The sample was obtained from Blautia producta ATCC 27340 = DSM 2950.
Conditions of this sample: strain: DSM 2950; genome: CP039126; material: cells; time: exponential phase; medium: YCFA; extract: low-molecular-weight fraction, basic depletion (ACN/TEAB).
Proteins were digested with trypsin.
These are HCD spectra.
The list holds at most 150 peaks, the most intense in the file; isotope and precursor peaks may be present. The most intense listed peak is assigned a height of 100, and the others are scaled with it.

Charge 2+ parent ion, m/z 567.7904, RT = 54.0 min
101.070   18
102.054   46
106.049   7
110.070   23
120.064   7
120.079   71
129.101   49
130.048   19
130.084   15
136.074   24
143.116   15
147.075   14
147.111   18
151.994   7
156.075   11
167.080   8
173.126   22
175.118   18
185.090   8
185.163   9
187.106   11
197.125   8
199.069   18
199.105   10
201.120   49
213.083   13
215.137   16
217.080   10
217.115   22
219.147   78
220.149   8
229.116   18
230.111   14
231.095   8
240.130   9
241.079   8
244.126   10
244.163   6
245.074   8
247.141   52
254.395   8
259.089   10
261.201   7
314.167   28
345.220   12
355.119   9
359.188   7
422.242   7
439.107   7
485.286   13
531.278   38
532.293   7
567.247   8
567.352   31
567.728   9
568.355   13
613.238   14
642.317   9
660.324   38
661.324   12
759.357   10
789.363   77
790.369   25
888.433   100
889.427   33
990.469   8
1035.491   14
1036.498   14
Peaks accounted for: 888.433 y(8), 219.147 a(2), 789.363 y(7), 120.079 F immonium, 247.141 b(2), 201.120 int(VE-CO), 102.054 E immonium, 660.324 y(6), 531.278 y(5), 790.369 y(7) isotope, 229.116 int(VE), 175.118 y(1), 1035.491 y(9), 1036.498 y(9) isotope, 345.220 y(3), 661.324 y(6) isotope, 259.089 int(EE), 642.317 y(6)-H2O, 220.149 a(2) isotope, 231.095 int(EE-CO), 241.079 int(EE-H2O)
Interpretation: VFVEEGEGIR 0.99
Formula: C50H79N13O17; Monoisotopic mass: 1133.5717 Da; Error: -4.8 ppm; Bonds covered: 7 of 9; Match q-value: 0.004; Residues the ladder does not order: G6-E7, G8-I9